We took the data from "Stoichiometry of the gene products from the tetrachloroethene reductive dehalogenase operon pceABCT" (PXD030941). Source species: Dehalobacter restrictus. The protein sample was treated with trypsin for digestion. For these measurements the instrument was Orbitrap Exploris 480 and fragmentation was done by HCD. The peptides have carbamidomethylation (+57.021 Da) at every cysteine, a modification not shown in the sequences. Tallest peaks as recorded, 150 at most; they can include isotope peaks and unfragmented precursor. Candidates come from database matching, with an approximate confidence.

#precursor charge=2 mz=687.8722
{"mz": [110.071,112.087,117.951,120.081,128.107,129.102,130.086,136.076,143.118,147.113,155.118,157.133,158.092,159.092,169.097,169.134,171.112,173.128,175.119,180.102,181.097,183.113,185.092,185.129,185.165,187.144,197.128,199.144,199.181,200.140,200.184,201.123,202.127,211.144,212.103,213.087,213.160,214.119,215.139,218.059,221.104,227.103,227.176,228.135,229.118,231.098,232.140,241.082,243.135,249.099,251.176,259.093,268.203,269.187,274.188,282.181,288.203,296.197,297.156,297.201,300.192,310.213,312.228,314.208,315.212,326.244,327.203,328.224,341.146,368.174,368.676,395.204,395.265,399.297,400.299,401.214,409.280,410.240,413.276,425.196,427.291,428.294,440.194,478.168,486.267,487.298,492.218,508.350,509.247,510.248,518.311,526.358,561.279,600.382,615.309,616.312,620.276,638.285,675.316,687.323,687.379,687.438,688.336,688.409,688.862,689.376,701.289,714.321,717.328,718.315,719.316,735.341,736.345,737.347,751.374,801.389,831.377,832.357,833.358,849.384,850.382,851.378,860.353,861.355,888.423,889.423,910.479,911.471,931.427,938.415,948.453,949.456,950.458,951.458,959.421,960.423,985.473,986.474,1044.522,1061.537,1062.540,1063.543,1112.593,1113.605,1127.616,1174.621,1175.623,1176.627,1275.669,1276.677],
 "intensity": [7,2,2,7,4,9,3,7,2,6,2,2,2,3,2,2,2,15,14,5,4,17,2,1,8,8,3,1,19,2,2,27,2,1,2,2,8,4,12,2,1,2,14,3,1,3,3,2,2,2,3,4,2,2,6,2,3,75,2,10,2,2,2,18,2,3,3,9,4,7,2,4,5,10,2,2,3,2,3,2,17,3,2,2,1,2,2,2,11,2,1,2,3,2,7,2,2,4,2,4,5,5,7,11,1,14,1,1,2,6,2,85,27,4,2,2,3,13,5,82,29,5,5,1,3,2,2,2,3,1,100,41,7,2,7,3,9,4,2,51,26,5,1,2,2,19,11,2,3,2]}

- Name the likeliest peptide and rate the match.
  VTIIVNPENYGR
Assignment confidence: 0.99

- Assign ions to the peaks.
  175.119 (y1); 232.140 (y2); 395.204 (y3); 509.247 (y4); 638.285 (y5); 735.341 (y6); 368.174 (y6^2); 849.384 (y7); 425.196 (y7^2); 948.453 (y8); 1061.537 (y9); 1174.621 (y10); 1275.669 (y11); 201.123 (b2); 314.208 (b3); 427.291 (b4); 526.358 (b5); 158.092 (y1-NH3); 492.218 (y4-NH3); 620.276 (y5-H2O); 717.328 (y6-H2O); 718.315 (y6-NH3); 831.377 (y7-H2O); 832.357 (y7-NH3); 931.427 (y8-NH3); 183.113 (b2-H2O); 296.197 (b3-H2O); 409.280 (b4-H2O); 508.350 (b5-H2O); 173.128 (a2); 399.297 (a4); 185.165 (int. IV-CO); 187.144 (int. TI-CO); 197.128 (int. TI-H2O); 199.181 (int. II-CO); 212.103 (int. NP); 213.160 (int. IV); 214.119 (int. VN); 215.139 (int. TI); 227.103 (int. PE); 227.176 (int. II); 310.213 (int. TII-H2O); 326.244 (int. IIV); 327.203 (int. IVN); 328.224 (int. TII); 341.146 (int. NPE); 112.087 (imm. R-NH3); 136.076 (imm. Y); 200.184 (int. II-CO 13C); 202.127 (b2 13C); 297.201 (b3-H2O 13C); 315.212 (b3 13C); 368.676 (y6^2 13C); 400.299 (a4 13C); 428.294 (b4 13C); 510.248 (y4 13C); 719.316 (y6-NH3 13C); 736.345 (y6 13C); 737.347 (y6 13C2); 833.358 (y7-NH3 13C); 850.382 (y7 13C); 851.378 (y7 13C2); 949.456 (y8 13C); 950.458 (y8 13C2); 951.458 (y8 13C3); 1062.540 (y9 13C); 1063.543 (y9 13C2); 1175.623 (y10 13C); 1176.627 (y10 13C2); 1276.677 (y11 13C)